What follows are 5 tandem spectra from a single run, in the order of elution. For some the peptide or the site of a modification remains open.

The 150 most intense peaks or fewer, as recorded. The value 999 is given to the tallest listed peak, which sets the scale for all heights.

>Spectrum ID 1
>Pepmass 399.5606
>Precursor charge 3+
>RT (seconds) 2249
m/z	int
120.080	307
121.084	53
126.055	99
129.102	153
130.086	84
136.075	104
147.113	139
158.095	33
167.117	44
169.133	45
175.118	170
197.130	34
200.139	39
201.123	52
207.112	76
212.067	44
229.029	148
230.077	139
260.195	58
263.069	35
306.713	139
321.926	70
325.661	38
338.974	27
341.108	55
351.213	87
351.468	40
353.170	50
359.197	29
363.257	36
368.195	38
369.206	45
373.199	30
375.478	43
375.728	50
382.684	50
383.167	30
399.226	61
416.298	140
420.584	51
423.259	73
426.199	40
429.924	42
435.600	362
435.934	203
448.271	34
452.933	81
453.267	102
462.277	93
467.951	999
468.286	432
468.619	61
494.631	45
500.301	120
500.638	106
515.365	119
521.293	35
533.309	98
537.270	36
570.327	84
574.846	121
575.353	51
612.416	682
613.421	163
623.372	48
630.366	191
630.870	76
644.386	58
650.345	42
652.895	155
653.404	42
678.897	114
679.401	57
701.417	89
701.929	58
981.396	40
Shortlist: {"GGQDNIPVLKR": 0.85, "something unlisted": 0.15}
Peak assignments:
158.095: y1-NH3+
175.118: y1+
200.139: y3-NH3++
306.713: y5++
341.108: b4-NH3+
363.257: y6++
416.298: y3+
515.365: y4+
533.309: y9-NH3++
570.327: y10++
612.416: y5+
613.421: y5+ 13C

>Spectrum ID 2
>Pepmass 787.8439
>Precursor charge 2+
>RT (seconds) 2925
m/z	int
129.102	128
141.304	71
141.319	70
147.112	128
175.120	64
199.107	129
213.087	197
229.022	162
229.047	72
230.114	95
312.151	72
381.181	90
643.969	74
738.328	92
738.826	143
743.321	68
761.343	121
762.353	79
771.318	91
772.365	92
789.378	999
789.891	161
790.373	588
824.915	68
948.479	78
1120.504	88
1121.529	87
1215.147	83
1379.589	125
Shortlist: no reliable match

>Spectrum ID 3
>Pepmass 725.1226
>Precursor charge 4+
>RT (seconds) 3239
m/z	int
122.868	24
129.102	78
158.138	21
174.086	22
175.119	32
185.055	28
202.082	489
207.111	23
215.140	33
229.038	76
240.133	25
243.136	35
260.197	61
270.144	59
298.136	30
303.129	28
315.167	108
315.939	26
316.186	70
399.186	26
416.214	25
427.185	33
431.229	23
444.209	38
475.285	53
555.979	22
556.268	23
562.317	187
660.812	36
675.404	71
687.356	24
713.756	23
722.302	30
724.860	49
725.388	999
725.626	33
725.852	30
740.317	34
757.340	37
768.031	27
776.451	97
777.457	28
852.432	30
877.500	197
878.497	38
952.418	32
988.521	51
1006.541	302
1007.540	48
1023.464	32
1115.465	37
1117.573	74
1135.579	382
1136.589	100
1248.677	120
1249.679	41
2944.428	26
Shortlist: none found

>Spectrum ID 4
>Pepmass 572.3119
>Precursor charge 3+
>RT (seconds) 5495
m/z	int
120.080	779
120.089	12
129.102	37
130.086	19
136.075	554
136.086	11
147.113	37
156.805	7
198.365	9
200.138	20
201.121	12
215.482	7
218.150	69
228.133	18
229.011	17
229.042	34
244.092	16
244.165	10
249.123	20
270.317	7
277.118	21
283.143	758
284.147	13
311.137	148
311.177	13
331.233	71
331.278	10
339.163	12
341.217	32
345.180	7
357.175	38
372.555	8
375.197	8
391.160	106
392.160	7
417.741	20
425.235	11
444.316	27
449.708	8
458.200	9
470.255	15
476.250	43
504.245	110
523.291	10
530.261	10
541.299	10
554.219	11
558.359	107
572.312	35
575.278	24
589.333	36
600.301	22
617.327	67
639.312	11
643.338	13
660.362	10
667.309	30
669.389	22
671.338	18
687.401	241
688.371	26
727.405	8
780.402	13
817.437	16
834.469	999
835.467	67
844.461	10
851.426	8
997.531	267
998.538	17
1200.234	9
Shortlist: no reliable match
Some peaks fit a peptide that may have been co-isolated: FYFENLLAK/2 at m/z 572.80, with y1+ 147.113, y2+ 218.150, b2+ 311.137, y3+ 331.233, y4+ 444.316, y5+ 558.359, y6+ 687.401, y7+ 834.469, y8+ 997.531

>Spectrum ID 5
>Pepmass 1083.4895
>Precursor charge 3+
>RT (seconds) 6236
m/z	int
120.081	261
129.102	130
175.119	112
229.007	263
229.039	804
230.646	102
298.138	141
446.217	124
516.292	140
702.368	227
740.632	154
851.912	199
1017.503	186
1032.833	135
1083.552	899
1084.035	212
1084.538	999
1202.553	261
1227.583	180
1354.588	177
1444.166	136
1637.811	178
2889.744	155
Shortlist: unidentified

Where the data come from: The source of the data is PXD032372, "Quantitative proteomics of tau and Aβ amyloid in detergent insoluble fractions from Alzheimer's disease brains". The biological source of the sample is Homo sapiens. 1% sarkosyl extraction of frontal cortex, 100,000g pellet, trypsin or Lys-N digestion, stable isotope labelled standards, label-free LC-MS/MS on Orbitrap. Sample details: material: frontal cortex; clinical group: Alzheimer's disease. Peptides were produced with trypsin as the protease. Spectra were acquired by HCD fragmentation; the instrument was Orbitrap Eclipse.